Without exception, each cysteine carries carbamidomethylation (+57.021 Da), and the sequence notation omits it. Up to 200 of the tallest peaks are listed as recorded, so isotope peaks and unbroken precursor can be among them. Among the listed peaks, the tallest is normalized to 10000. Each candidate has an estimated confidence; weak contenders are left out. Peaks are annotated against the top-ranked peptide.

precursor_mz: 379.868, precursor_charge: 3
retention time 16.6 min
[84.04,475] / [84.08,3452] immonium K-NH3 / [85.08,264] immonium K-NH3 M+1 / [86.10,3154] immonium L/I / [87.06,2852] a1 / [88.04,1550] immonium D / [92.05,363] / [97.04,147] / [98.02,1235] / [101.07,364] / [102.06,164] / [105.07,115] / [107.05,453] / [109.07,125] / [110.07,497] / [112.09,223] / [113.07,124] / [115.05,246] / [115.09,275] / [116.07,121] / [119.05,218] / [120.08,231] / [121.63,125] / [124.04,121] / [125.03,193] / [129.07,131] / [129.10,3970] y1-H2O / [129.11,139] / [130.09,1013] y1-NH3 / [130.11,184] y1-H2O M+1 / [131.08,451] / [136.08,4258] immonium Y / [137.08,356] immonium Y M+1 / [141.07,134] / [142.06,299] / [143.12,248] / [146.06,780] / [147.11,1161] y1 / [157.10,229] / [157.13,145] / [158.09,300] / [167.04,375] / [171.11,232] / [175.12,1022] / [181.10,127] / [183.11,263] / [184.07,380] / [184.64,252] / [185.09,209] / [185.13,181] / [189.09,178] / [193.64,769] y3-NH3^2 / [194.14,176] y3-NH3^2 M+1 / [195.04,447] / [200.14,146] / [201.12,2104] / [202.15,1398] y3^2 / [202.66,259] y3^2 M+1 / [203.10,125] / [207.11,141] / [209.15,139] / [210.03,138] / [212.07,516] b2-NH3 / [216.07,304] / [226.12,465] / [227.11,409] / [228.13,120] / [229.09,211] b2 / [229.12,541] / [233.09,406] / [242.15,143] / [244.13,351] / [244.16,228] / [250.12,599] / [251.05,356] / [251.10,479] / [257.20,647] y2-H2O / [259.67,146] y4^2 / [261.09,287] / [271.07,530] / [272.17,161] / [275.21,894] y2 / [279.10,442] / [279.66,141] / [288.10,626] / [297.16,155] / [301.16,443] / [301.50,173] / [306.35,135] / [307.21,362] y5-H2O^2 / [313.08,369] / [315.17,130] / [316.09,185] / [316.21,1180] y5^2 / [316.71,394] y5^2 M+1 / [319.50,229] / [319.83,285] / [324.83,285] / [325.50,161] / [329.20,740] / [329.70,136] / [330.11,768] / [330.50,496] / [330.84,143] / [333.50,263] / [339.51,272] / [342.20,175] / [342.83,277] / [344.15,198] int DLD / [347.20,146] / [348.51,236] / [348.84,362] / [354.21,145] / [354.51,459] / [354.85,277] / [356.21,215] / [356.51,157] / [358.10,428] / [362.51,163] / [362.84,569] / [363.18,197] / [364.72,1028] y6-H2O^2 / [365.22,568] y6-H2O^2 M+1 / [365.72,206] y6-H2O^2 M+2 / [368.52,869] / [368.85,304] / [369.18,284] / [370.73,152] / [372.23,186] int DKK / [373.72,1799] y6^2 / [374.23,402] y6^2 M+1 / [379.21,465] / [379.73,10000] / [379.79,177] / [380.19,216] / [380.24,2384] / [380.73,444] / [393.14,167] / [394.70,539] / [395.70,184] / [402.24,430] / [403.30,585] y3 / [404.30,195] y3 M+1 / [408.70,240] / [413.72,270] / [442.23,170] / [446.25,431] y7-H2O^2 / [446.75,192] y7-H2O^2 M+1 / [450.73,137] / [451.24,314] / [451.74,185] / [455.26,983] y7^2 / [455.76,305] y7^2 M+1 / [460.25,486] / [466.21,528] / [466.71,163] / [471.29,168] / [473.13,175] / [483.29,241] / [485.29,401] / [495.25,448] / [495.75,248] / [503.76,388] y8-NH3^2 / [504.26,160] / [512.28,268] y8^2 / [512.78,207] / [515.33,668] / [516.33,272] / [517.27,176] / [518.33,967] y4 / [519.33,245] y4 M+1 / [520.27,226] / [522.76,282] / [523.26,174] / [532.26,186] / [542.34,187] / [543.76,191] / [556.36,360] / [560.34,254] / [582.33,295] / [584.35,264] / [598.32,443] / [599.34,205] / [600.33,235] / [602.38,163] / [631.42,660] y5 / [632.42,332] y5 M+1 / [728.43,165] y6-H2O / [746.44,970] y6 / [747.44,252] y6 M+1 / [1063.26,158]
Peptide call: NNYDLDKKK 99%
Elemental formula: C49H80N14O17
Bonds covered: 8 of 8
Neutral mass: 1136.582 Da
Order not shown by the fragments: none

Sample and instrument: Sample details: organism: bacterioplankton community (unclassified bacteria); material: seawater, 0.2-3 µm filter fraction (free-living bacteria); setting: coastal North Sea, 1 m depth, spring phytoplankton bloom; time: sampling day 7; time of day: 9 pm (late); fraction: gel slice 19. The protease here was trypsin. The instrument in this experiment was Q Exactive; ions were fragmented by HCD.